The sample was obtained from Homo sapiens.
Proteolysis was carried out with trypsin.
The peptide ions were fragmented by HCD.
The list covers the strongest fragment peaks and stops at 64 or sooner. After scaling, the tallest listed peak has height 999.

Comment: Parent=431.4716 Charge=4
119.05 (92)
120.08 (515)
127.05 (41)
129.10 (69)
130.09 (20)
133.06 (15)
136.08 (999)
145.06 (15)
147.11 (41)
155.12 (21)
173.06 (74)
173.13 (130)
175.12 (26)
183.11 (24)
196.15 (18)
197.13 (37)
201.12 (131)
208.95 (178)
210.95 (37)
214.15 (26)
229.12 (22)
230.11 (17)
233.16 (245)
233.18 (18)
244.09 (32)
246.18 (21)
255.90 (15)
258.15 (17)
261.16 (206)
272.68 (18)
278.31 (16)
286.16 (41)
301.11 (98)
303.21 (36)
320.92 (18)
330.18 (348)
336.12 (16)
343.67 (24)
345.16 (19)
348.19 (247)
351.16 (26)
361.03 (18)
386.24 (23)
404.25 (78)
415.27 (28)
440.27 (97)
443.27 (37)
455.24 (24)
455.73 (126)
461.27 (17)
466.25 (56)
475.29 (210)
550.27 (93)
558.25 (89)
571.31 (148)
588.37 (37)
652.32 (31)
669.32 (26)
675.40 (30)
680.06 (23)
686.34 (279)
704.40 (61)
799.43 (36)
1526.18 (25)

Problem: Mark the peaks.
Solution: y1 = 147.11, y2 = 303.21, y3 = 440.27, y4 = 571.31, y4^2 = 286.16, y5 = 686.34, y5^2 = 343.67, y6 = 799.43, y9^2 = 550.27, b2 = 261.16, b3 = 348.19, b4 = 461.27, y1-18 = 129.10, y1-17 = 130.09, y7-18^2 = 455.24, y7-17^2 = 455.73, b3-18 = 330.18, b4-18 = 443.27, a2 = 233.16, int(GD-28) = 145.06, int(GD) = 173.06, int(LS-28) = 173.13, int(LS-18) = 183.11, int(LS) = 201.12, int(ID) = 229.12, int(DQ) = 244.09, int(GDQ) = 301.11, Imm-F = 120.08, Imm-Y = 136.08

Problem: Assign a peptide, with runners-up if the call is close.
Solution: {"FLSLYGDQIDMHRK": "99%"}

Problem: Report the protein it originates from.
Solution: Isochorismatase domain-containing protein 1 (ISOC1, Q96CN7), residues 54 to 67.

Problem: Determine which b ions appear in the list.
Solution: b2, b3 and b4.

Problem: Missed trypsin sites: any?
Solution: The enzyme failed to cut after R13, giving a count of 1.

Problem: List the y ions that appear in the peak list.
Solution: y1, y2, y3, y4, y5, y6 and y9.